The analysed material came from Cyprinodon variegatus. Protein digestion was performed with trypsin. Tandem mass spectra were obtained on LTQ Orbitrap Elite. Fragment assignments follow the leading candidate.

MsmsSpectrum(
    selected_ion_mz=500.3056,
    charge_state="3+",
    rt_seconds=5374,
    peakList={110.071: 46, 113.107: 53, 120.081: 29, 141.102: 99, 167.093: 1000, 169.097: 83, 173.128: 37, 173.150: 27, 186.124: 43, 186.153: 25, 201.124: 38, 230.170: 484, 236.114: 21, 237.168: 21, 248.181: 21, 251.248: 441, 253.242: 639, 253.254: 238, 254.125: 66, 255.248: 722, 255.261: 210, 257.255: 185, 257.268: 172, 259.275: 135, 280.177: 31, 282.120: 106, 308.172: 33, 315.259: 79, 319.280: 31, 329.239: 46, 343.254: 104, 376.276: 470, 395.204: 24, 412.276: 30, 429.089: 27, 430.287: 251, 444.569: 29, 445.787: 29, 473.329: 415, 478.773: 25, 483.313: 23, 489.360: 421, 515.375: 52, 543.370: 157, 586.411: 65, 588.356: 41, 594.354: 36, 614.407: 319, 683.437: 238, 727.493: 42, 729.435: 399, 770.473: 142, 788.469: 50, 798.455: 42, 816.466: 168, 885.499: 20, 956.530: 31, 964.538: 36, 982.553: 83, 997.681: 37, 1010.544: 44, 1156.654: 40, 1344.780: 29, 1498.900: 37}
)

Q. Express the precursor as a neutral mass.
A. M = (m/z − 1.00728) × 3 = 1497.895 Da.

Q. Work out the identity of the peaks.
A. y1 +K(tmt) 376.276, y2 +L 489.360, y3 +H(cam) 683.437, y4 +S 770.473, y5 +D 885.499, y6 +A 956.530, y6 2+ 478.773, y8 +SL 1156.654, b1 +(tmt)-I 343.254, b2 +S 430.287, b3 +L 543.370, b4 +A 614.407, b5 +D 729.435, b6 +S 816.466, b7 +H(cam) 1010.544, b2-H2O 412.276, b6-H2O 798.455, a1 315.259, a3 515.375, a4 586.411, a6 788.469, a7 982.553, precursor 1498.900, internal SH(cam)L 395.204, imm H 110.071, tag ion 230.170

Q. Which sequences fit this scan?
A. (tmt)-ISLADSH(cam)LK(tmt)
Match probability: 90%

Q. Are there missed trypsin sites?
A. No missed sites.

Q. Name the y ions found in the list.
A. y1, y2, y3, y4, y5, y6 and y8.

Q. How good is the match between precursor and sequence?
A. Since the calculated m/z is 500.3046, the error works out to +1.9 ppm.